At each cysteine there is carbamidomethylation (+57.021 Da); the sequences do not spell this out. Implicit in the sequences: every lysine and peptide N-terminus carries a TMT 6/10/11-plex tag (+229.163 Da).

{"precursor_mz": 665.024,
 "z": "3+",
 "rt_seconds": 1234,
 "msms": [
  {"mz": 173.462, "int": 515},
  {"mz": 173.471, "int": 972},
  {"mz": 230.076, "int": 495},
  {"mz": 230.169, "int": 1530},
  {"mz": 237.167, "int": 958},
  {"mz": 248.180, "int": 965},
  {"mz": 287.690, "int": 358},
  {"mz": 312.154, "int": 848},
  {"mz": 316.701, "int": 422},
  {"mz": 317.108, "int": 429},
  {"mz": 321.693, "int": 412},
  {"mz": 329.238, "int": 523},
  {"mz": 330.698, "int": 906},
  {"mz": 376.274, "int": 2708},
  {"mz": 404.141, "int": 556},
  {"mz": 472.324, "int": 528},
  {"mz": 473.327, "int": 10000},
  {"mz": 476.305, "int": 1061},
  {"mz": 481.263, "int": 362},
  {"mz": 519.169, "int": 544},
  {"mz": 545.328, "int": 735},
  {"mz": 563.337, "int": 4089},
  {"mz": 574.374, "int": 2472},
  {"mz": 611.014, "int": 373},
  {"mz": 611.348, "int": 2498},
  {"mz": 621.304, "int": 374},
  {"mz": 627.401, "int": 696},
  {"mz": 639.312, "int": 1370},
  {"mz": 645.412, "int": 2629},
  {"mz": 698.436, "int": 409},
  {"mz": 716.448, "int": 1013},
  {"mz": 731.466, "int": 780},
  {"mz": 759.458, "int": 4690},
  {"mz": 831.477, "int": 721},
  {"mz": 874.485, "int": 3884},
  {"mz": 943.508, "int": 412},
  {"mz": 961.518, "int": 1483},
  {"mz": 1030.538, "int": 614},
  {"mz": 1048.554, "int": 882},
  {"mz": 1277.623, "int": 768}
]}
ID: VFSPVDSSNDAATPK
Posterior probability: 99%
Chemical formula: C82[13C]8H143N19[15N]2O29 | Calculated mass: 1992.0570 Da | Explained intensity: 82% | Cleavages seen: 13 of 14 | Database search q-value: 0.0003 | Protein: Uncharacterized protein (CTHT_0012200, G0S135) | Position in protein: 768-782 | Measured neutral mass: 1992.050 Da | Stretches of unproven order: P4-V5
Peak assignments:
473.327 y2
759.458 b5
563.337 b3
874.485 b6
376.274 y1
645.412 y4
574.374 y3
230.169 intact tag
961.518 b7
476.305 b2
716.448 y5
237.167 y2²⁺
1048.554 b8
312.154 internal-PVD
731.466 a5
1277.623 b10
545.328 b3-H2O
831.477 y6
627.401 y4-H2O
1030.538 b8-H2O
404.141 internal-DSSN
329.238 b1
230.076 internal-ND
317.108 internal-SND
943.508 b7-H2O
698.436 y5-H2O
287.690 y3²⁺

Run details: The sample derives from Thermochaetoides thermophila. Conditions of this sample: strain: CGMCC 3.17990; material: mycelium; medium: CCM medium; time: 3 days growth; temperature: 30, 50 and 55 °C mixed in one TMT set; fraction: 17. Digestion was done with trypsin. The fragmentation method was HCD, and the measurements were made on Q Exactive Plus.